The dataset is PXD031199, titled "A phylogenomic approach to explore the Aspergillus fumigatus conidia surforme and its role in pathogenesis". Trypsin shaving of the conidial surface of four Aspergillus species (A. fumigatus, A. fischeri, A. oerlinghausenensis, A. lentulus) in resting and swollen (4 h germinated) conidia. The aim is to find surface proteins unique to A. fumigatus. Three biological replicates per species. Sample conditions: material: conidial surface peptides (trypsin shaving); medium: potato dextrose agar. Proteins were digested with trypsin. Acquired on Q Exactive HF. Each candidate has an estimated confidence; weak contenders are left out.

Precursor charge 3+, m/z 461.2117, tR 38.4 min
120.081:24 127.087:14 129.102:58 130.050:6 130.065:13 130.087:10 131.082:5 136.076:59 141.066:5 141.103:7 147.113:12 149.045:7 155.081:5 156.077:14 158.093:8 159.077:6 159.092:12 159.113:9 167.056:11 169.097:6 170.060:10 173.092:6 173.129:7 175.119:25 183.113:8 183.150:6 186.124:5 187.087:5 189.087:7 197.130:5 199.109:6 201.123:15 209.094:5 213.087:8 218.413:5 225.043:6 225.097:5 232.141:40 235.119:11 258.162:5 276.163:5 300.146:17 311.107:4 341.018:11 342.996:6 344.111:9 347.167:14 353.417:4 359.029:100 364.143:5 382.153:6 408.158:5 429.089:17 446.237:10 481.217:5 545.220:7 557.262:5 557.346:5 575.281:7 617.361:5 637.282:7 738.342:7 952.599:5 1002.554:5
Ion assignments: 175.119 is y1 +R, 232.141 is y2 +G, 347.167 is y3 +D, 446.237 is y4 +V, 575.281 is y5 +E, 738.342 is y6 +Y, 235.119 is b2 +HP, 382.153 is b3 +M(ox), 545.220 is b4 +Y, 158.093 is y1-NH3, 364.143 is b3-H2O, 481.217 is b4-CH4SO, 408.158 is int PM(ox)Y, 136.076 is immonium Y
Rank 1: HPM(ox)YVYEVDGR [near certain, 99%]
Mods: oxidation on M3
Chemical formula: C61H88N16O19S
Calculated monoisotopic mass: 1380.6132 Da
Precursor error: +0.0 ppm
Bond coverage: 9 of 10
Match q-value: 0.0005